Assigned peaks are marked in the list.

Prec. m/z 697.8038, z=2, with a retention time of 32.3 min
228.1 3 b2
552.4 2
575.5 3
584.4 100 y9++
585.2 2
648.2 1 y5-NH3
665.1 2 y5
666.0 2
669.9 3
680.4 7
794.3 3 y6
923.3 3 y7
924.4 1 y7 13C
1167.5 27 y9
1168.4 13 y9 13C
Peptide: VQPFEENDM(ox)NR [confident, 99%]

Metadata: Protease used: trypsin. Instrument: LTQ Orbitrap Velos; fragmentation: CID. Fragment tolerance: 0.5 m/z.